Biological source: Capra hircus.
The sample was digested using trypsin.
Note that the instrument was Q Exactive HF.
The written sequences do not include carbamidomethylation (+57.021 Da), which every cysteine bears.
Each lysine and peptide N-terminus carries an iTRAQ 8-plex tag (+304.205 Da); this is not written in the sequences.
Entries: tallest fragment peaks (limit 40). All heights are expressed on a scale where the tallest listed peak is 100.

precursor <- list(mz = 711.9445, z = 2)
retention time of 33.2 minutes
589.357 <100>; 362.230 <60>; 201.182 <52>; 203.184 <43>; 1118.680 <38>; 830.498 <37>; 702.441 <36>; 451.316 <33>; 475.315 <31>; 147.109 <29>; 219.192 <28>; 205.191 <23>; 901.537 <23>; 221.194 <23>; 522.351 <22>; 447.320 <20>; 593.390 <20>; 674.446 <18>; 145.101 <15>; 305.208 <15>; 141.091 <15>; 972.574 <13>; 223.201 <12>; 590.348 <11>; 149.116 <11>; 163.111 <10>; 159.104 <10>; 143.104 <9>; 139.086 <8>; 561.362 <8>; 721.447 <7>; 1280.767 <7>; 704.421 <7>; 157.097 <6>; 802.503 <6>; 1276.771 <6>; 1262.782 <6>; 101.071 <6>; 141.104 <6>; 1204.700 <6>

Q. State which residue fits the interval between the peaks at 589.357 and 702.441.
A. Gap 113.084: leucine or isoleucine (L/I), residue mass 113.084.

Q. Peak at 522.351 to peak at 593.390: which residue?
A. A residue mass of 71.037, that of alanine (A), matches the observed gap of 71.039.

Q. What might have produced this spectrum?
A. GLNIQAAK
Estimated confidence: 0.99

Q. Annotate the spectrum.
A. 451.32 y1 | 522.35 y2 | 593.39 y3 | 721.45 y4 | 362.23 b1 | 475.32 b2 | 589.36 b3 | 702.44 b4 | 830.50 b5 | 901.54 b6 | 972.57 b7 | 704.42 y4-NH3 | 447.32 a2 | 561.36 a3 | 674.45 a4 | 802.50 a5 | 101.07 immonium Q

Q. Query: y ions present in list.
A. y1, y2, y3 and y4.

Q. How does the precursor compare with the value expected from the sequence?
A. The error is -5.0 ppm, given a calculated m/z of 711.9481.

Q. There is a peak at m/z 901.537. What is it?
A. What appears at m/z 901.537 is b6, namely the first 6 residues (GLNIQA), charge 1+.